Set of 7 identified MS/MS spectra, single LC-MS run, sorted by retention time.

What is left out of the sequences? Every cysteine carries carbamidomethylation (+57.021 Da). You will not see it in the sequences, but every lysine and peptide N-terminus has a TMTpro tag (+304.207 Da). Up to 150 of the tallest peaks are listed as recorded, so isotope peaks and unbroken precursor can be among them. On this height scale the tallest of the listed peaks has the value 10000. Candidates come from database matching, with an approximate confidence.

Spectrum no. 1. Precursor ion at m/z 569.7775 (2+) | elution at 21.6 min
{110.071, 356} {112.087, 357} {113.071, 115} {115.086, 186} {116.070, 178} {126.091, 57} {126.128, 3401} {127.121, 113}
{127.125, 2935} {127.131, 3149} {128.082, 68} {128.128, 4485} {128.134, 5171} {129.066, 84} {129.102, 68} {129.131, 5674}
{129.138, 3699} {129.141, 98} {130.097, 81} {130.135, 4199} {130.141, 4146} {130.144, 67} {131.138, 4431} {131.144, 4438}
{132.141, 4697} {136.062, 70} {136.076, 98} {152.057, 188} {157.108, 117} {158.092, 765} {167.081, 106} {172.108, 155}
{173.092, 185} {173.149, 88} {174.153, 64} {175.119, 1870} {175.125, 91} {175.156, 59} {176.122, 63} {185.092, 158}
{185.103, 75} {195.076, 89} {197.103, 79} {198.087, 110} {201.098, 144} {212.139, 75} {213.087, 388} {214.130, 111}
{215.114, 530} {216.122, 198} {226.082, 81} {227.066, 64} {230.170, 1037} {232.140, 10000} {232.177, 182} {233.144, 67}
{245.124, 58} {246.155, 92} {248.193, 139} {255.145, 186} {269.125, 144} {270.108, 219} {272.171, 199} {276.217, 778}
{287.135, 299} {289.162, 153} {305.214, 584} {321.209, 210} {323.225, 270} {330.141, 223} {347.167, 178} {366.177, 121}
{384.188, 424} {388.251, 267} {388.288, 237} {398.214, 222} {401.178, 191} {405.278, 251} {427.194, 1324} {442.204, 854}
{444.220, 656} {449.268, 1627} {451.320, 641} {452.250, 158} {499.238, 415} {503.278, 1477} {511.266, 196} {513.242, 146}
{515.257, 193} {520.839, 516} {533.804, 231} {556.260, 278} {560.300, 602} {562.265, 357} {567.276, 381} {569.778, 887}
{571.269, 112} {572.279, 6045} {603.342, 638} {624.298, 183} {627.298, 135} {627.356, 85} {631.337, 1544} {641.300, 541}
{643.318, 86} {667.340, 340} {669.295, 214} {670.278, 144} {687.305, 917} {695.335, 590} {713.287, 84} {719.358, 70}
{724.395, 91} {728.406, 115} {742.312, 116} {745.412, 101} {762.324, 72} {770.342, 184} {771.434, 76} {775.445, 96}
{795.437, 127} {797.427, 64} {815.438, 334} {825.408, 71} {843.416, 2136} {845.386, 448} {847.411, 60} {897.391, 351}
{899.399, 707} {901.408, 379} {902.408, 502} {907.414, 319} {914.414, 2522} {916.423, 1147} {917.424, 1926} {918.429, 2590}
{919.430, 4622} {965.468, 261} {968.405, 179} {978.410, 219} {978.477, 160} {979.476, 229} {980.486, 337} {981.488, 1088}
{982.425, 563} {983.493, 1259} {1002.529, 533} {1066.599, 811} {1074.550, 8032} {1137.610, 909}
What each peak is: y1 +R at 175.119, y2 +G at 232.140, y3 +D at 347.167, y4 +P at 444.220, y5 +A at 515.257, y6 +G at 572.279, y7 +D at 687.305, b1 +M[Oxidation] at 452.250, b2 +D at 567.276, b3 +G at 624.298, b4 +A at 695.335, b6 +PD at 907.414, y1-18 at 157.108, y1-17 at 158.092, y2-18 at 214.130, y2-17 at 215.114, y3-17 at 330.141, y4-17 at 427.194, y7-18 at 669.295, y7-17 at 670.278, b2-64 at 503.278, b3-64 at 560.300, b4-64 at 631.337, b6-64 at 843.416, a4 at 667.340, parent^2 at 569.778, internal PDG at 270.108, R-17 immonium at 112.087, whole tag at 305.214, reporter ion at 126.128, reporter ion at 127.121, reporter ion at 127.125, reporter ion at 127.131, reporter ion at 128.128, reporter ion at 128.134, reporter ion at 129.131, reporter ion at 129.138, reporter ion at 129.141, reporter ion at 130.135, reporter ion at 130.141, reporter ion at 130.144, reporter ion at 131.138, reporter ion at 131.144, reporter ion at 132.141, y1 isotope at 176.122, y2 isotope at 233.144
First choice: M[Oxidation]DGAPDGR
Confidence in the match: 99%
Precursor error: -0.4 ppm; Explained intensity: 64%

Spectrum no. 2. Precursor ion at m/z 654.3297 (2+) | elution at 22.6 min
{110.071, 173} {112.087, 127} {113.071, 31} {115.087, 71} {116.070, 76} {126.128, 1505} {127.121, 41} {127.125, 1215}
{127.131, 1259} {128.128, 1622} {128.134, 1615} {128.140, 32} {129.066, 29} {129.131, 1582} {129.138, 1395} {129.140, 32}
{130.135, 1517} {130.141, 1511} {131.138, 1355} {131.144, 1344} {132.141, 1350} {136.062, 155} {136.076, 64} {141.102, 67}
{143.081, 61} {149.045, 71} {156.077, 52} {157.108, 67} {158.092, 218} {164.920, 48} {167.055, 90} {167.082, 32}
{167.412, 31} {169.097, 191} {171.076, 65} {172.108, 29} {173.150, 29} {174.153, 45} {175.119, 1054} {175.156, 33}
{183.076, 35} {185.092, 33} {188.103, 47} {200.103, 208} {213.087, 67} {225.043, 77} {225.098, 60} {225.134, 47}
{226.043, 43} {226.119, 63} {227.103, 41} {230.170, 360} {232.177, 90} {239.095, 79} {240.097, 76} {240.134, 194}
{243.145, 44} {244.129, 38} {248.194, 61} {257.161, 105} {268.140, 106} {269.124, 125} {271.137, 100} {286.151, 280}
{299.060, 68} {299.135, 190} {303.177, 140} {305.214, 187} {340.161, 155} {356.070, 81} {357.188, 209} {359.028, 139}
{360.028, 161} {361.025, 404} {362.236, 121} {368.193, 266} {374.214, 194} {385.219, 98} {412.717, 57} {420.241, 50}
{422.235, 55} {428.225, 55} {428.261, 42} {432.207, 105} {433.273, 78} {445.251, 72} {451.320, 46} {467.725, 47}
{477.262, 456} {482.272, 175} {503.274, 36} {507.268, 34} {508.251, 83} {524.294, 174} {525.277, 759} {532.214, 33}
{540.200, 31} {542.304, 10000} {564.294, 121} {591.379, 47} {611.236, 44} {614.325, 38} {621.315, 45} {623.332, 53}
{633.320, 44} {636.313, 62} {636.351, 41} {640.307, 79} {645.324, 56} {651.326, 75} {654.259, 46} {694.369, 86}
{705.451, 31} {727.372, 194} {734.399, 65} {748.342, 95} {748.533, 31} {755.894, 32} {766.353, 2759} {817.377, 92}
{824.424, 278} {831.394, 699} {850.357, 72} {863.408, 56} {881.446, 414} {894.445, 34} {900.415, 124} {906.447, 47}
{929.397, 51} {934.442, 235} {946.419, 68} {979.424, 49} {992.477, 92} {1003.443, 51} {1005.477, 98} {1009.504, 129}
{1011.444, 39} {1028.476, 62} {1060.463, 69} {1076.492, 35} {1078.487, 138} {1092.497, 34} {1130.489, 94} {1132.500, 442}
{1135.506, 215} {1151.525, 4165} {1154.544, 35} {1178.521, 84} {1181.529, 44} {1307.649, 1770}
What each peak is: y1 +R at 175.119, y2 +Q at 303.177, y3 +A at 374.214, y4 +A at 445.251, y5 +P at 542.304, y8 +SSD at 831.394, y9 +D at 946.419, b1 +G at 362.236, b2 +D at 477.262, b3 +S at 564.294, b4 +S at 651.326, b5 +D at 766.353, b6 +P at 863.408, b7 +A at 934.442, b8 +A at 1005.477, y1-18 at 157.108, y1-17 at 158.092, y2-17 at 286.151, y3-17 at 357.188, y4-17 at 428.225, y5-17 at 525.277, y6-17 at 640.307, y9-17 at 929.397, b4-18 at 633.320, b5-18 at 748.342, a4 at 623.332, a7 at 906.447, parent-18^2 at 645.324, parent at 1307.649, internal AA-28 at 115.087, internal PA-28 at 141.102, internal AA at 143.081, internal PA at 169.097, internal AQ-28 at 172.108, internal DP-28 at 185.092, internal AQ at 200.103, internal DP at 213.087, internal PAA at 240.134, internal PAAQ at 368.193, R-17 immonium at 112.087, whole tag at 305.214, reporter ion at 126.128, reporter ion at 127.121, reporter ion at 127.125, reporter ion at 127.131, reporter ion at 128.128, reporter ion at 128.134, reporter ion at 128.140, reporter ion at 129.131, reporter ion at 129.138, reporter ion at 129.140, reporter ion at 130.135, reporter ion at 130.141, reporter ion at 131.138, reporter ion at 131.144, reporter ion at 132.141
First choice: GDSSDPAAQR
Confidence in the match: 99%
Precursor error: +0.8 ppm; Explained intensity: 76%

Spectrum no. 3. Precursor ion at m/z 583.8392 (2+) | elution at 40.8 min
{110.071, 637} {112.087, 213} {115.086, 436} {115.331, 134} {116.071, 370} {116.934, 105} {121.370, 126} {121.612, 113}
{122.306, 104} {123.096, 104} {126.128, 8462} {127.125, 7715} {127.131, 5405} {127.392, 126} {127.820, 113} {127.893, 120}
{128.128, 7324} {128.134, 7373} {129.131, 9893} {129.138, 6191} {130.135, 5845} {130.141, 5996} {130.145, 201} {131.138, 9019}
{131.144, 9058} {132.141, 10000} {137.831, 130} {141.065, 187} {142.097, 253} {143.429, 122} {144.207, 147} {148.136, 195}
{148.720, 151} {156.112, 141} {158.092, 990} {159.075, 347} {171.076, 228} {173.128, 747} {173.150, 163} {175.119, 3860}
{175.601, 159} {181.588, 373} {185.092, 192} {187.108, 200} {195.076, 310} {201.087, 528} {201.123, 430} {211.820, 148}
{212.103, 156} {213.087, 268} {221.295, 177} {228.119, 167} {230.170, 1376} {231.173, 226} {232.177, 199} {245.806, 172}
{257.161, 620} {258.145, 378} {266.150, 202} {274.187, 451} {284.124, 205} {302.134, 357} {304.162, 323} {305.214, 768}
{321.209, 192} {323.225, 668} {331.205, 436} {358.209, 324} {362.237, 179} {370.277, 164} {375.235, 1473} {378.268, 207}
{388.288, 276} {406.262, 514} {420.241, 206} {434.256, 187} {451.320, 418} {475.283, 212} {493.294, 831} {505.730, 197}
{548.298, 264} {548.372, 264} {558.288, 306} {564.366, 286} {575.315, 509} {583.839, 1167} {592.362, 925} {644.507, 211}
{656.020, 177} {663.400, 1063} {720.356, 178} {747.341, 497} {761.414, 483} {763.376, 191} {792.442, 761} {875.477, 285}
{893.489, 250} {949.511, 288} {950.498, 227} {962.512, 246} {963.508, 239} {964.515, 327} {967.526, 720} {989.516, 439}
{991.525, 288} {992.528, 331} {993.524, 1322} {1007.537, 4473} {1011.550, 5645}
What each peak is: y1 +R at 175.119, y2 +V at 274.187, y3 +T at 375.235, y5 +AE at 575.315, y7 +SV at 761.414, b1 +T at 406.262, b2 +S at 493.294, b3 +V at 592.362, b4 +A at 663.400, b5 +E at 792.442, b6 +T at 893.489, y1-17 at 158.092, y2-17 at 257.161, y3-17 at 358.209, y5-17 at 558.288, b2-18 at 475.283, b6-18 at 875.477, a1 at 378.268, a3 at 564.366, parent^2 at 583.839, internal SVA at 258.145, internal AET-18 at 284.124, internal AET at 302.134, R-17 immonium at 112.087, whole tag at 305.214, reporter ion at 126.128, reporter ion at 127.125, reporter ion at 127.131, reporter ion at 128.128, reporter ion at 128.134, reporter ion at 129.131, reporter ion at 129.138, reporter ion at 130.135, reporter ion at 130.141, reporter ion at 130.145, reporter ion at 131.138, reporter ion at 131.144, reporter ion at 132.141
First choice: TSVAETVR
Confidence in the match: 99%
Precursor error: +0.9 ppm; Explained intensity: 78%

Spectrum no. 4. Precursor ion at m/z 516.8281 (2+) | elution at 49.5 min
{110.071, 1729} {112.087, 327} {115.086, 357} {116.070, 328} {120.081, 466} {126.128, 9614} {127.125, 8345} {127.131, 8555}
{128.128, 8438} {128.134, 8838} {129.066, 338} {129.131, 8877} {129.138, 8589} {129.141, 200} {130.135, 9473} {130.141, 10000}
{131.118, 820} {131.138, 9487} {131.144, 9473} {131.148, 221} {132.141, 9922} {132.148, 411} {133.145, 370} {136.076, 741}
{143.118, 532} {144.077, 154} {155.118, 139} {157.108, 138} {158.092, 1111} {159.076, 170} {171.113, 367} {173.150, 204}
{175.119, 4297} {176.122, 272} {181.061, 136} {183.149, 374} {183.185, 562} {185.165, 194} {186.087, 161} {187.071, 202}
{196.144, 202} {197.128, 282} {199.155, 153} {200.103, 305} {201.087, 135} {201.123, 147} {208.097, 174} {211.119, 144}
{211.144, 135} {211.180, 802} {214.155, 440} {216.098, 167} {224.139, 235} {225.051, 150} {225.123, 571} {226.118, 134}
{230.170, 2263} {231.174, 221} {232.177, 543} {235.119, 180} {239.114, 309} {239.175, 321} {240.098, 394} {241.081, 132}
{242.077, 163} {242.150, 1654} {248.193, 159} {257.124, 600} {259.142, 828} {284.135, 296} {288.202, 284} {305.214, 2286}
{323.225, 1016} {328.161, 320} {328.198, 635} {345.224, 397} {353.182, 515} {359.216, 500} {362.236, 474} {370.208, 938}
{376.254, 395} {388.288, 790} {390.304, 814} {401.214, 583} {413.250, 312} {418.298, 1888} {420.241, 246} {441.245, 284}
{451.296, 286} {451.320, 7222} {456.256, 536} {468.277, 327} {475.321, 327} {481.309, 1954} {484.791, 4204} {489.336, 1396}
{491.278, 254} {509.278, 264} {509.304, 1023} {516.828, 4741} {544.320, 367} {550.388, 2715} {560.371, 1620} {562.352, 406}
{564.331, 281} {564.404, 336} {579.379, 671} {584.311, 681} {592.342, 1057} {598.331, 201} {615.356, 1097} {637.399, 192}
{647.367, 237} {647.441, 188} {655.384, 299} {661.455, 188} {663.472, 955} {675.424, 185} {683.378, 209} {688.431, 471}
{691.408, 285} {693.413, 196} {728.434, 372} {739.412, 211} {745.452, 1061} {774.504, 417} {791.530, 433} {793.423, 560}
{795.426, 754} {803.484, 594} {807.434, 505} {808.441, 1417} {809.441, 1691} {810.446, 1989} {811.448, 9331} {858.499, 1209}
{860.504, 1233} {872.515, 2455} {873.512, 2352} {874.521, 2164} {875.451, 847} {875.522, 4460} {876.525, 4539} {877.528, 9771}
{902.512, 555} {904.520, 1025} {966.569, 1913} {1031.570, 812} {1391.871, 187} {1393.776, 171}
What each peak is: y1 +R at 175.119, y2 +I at 288.202, y3 +G at 345.224, y5 +AQ at 544.320, y6 +A at 615.356, b1 +I at 418.298, b2 +A at 489.336, b3 +A at 560.371, b4 +Q at 688.431, b5 +G at 745.452, y1-18 at 157.108, y1-17 at 158.092, y3-17 at 328.198, y4-17 at 456.256, y6-17 at 598.331, a1 at 390.304, parent^2 at 516.828, R-17 immonium at 112.087, whole tag at 305.214, reporter ion at 126.128, reporter ion at 127.125, reporter ion at 127.131, reporter ion at 128.128, reporter ion at 128.134, reporter ion at 129.131, reporter ion at 129.138, reporter ion at 129.141, reporter ion at 130.135, reporter ion at 130.141, reporter ion at 131.138, reporter ion at 131.144, reporter ion at 131.148, reporter ion at 132.141, reporter ion at 132.148, reporter ion at 133.145, y1 isotope at 176.122
First choice: IAAQGIR
Confidence in the match: 85%
Competing matches: LAAQGIR (prob. 5%)
Precursor error: +0.4 ppm; Explained intensity: 57%

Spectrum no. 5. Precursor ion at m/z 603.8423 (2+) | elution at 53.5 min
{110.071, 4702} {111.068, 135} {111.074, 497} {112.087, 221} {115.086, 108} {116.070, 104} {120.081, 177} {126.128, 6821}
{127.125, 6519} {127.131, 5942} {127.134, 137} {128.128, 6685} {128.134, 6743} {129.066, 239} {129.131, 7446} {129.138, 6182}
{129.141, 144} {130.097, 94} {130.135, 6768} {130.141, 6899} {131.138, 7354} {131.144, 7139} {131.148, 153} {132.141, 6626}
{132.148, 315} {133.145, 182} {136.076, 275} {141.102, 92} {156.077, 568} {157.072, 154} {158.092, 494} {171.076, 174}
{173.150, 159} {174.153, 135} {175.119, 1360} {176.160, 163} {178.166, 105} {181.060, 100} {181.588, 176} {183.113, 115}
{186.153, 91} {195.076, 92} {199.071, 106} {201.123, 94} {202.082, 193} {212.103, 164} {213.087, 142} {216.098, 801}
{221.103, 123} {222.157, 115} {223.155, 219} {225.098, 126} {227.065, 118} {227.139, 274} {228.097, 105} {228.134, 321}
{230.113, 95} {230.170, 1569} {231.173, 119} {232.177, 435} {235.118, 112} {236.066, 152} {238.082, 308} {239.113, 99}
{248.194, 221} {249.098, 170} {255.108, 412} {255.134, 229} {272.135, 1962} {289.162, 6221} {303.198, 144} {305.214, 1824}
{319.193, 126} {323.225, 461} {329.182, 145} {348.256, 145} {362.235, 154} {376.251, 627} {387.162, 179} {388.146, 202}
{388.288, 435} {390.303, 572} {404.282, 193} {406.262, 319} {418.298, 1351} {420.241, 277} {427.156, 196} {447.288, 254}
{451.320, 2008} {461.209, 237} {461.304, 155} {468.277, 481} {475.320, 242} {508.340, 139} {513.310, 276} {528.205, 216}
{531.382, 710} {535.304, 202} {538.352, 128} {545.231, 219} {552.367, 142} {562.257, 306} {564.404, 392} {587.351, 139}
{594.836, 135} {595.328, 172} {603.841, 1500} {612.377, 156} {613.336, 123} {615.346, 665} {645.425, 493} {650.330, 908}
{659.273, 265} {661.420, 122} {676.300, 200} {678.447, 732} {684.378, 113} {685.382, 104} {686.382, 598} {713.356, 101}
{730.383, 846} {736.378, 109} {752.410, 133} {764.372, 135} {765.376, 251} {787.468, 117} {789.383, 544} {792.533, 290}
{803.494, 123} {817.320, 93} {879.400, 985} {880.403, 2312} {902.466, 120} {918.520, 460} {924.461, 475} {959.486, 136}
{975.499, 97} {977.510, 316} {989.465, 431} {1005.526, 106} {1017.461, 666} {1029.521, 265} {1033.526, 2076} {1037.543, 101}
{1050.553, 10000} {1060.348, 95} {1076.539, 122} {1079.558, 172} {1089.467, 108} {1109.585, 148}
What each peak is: y1 +R at 175.119, y2 +N at 289.162, y4 +GD at 461.209, y5 +T at 562.257, y6 +N at 676.300, y7 +L at 789.383, b1 +L at 418.298, b2 +L at 531.382, b3 +N at 645.425, b5 +TG at 803.494, b6 +D at 918.520, y1-17 at 158.092, y2-17 at 272.135, y3-17 at 387.162, y5-17 at 545.231, y6-17 at 659.273, a1 at 390.303, parent-18^2 at 594.836, parent-17^2 at 595.328, parent^2 at 603.841, internal LNT at 329.182, internal NTGD at 388.146, R-17 immonium at 112.087, whole tag at 305.214, reporter ion at 126.128, reporter ion at 127.125, reporter ion at 127.131, reporter ion at 127.134, reporter ion at 128.128, reporter ion at 128.134, reporter ion at 129.131, reporter ion at 129.138, reporter ion at 129.141, reporter ion at 130.135, reporter ion at 130.141, reporter ion at 131.138, reporter ion at 131.144, reporter ion at 131.148, reporter ion at 132.141, reporter ion at 132.148, reporter ion at 133.145
First choice: LLNTGDNR
Confidence in the match: 99%
Precursor error: +1.0 ppm; Explained intensity: 68%

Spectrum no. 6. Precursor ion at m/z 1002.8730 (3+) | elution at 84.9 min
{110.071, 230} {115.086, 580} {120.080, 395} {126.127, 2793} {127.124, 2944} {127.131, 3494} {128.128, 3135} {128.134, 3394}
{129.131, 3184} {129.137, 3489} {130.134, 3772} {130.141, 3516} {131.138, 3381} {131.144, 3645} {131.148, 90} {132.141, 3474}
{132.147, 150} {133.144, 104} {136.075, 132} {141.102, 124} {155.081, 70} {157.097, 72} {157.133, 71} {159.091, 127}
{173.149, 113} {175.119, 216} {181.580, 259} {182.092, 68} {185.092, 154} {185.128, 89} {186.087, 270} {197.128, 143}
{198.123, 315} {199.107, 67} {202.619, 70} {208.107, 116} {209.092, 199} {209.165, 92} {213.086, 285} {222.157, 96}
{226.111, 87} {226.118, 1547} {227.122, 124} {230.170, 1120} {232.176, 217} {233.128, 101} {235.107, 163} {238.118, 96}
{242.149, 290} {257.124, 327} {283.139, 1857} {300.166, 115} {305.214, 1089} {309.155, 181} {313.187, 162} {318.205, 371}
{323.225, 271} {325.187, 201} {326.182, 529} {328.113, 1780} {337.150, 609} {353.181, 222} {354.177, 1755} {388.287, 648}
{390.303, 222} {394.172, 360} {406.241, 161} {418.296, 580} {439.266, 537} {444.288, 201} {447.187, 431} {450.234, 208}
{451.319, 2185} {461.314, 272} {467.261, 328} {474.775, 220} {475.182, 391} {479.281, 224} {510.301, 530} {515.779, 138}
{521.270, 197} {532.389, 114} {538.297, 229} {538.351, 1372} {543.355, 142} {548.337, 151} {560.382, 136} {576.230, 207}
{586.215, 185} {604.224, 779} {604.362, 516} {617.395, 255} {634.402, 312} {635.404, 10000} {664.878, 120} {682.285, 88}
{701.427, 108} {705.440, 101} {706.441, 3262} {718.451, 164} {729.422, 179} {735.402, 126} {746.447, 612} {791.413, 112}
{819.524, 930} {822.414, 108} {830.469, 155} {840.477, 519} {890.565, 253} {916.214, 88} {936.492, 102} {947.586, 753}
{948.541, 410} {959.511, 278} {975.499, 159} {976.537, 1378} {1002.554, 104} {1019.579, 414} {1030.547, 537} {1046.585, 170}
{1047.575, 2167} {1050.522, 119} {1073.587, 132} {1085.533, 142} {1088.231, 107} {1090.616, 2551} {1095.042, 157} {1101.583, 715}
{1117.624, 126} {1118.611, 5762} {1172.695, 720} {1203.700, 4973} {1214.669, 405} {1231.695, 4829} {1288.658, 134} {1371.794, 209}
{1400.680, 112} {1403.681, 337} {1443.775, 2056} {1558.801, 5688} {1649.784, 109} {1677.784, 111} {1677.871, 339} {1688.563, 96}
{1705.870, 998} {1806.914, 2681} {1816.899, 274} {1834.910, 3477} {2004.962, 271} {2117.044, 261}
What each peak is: y1 +K at 451.319, y2 +S at 538.351, y3 +P at 635.404, y3^2 at 318.205, y4 +A at 706.441, y5 +L at 819.524, y6 +A at 890.565, y7 +G at 947.586, y9 +PQ at 1172.695, b1 +R at 461.314, b2 +V at 560.382, b4 +GE at 746.447, b6 +TE at 976.537, b7 +A at 1047.575, b8 +A at 1118.611, b9 +L at 1231.695, b10^2 +P at 664.878, b11 +D at 1443.775, b12 +D at 1558.801, b13 +F at 1705.870, b14 +E at 1834.910, b17 +PQG at 2117.044, y3-18 at 617.395, y15-17^2 at 936.492, b2-17 at 543.355, b4-17 at 729.422, b5-17 at 830.469, b6-17 at 959.511, b7-17 at 1030.547, b7-17^2 at 515.779, b8-17 at 1101.583, b9-17 at 1214.669, b14-18 at 1816.899, b17-17^2 at 1050.522, b18-18^2 at 1085.533, a2 at 532.389, a4 at 718.451, a6 at 948.541, a7 at 1019.579, a8 at 1090.616, a9 at 1203.700, a13 at 1677.871, a14 at 1806.914, internal VG at 157.097, internal AL-28 at 157.133, internal PS at 185.092, internal AL at 185.128, internal QG at 186.087, internal PQ-28 at 198.123, internal PD at 213.086, internal PQ at 226.118, internal GAL at 242.149, internal QGA at 257.124, internal PQG at 283.139, internal GALA at 313.187, internal PDD at 328.113, internal PQGA at 354.177, internal PQGAL at 467.261, internal PDDF at 475.182, internal PQGALA at 538.297, internal PDDFE at 604.224, F immonium at 120.080, whole tag at 305.214, reporter ion at 126.127, reporter ion at 127.124, reporter ion at 127.131, reporter ion at 128.128, reporter ion at 128.134, reporter ion at 129.131, reporter ion at 129.137, reporter ion at 130.134, reporter ion at 130.141, reporter ion at 131.138, reporter ion at 131.144, reporter ion at 131.148, reporter ion at 132.141, reporter ion at 132.147, reporter ion at 133.144, internal PQ isotope at 227.122
First choice: RVGETEAALPDDFEPQGALAPSK
Confidence in the match: 99%
Precursor error: +0.6 ppm; Explained intensity: 88%

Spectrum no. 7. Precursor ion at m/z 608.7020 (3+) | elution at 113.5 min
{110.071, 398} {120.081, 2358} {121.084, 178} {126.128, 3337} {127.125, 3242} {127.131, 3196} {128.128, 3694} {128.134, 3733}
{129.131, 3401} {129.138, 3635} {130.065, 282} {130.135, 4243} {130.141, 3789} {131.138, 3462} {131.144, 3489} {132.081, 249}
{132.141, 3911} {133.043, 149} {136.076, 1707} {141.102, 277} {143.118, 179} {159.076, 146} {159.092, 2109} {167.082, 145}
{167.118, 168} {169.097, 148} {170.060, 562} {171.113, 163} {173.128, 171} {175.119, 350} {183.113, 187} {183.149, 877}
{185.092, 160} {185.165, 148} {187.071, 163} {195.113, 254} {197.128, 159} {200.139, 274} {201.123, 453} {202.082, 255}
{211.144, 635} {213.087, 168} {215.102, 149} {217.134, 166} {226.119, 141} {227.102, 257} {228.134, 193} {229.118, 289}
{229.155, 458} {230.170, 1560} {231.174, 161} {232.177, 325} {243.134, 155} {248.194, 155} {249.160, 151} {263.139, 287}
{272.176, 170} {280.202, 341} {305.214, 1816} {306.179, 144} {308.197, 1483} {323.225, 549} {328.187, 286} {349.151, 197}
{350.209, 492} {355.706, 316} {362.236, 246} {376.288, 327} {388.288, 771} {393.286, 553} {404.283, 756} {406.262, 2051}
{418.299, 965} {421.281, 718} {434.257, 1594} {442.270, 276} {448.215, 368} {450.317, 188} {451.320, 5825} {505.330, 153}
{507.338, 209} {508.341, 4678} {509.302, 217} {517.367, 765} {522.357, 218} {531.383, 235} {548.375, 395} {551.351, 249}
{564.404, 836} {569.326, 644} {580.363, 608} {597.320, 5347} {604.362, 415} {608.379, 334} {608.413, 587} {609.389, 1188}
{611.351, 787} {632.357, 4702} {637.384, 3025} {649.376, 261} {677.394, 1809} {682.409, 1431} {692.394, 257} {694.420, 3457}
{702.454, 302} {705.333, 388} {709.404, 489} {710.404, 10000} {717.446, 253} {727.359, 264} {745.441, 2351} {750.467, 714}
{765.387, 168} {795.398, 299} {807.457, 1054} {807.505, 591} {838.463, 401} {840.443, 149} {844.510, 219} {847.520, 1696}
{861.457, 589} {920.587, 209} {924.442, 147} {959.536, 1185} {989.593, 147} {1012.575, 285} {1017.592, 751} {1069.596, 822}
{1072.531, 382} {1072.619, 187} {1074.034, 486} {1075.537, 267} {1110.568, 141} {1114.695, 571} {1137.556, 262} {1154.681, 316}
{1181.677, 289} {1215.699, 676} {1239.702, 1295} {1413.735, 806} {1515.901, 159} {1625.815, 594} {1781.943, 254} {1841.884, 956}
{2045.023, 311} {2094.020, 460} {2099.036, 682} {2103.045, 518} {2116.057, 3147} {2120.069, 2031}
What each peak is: y1 +K at 451.320, y2 +G at 508.341, y3 +W at 694.420, y4 +I at 807.505, y5 +L at 920.587, y7 +PP at 1114.695, b1 +E at 434.257, b2 +Y at 597.320, b3 +I at 710.404, b4 +P at 807.457, b6 +PL at 1017.592, y3-17 at 677.394, b3-18 at 692.394, a1 at 406.262, a2 at 569.326, a3 at 682.409, a6 at 989.593, internal PP-28 at 167.118, internal IP-28 at 183.149, internal PP at 195.113, internal IP at 211.144, internal IPP at 308.197, internal IPPL at 421.281, Y immonium at 136.076, W immonium at 159.092, whole tag at 305.214, reporter ion at 126.128, reporter ion at 127.125, reporter ion at 127.131, reporter ion at 128.128, reporter ion at 128.134, reporter ion at 129.131, reporter ion at 129.138, reporter ion at 130.135, reporter ion at 130.141, reporter ion at 131.138, reporter ion at 131.144, reporter ion at 132.141
First choice: EYIPPLIWGK
Confidence in the match: 99%
Precursor error: -0.0 ppm; Explained intensity: 61%

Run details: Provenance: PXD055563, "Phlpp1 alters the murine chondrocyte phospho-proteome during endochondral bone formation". Material from Mus musculus was analysed. Sample details: material: chondrocytes; extract: total protein (unenriched); fraction: 07. Digest: trypsin. Mass spectrometer used: Orbitrap Fusion Lumos.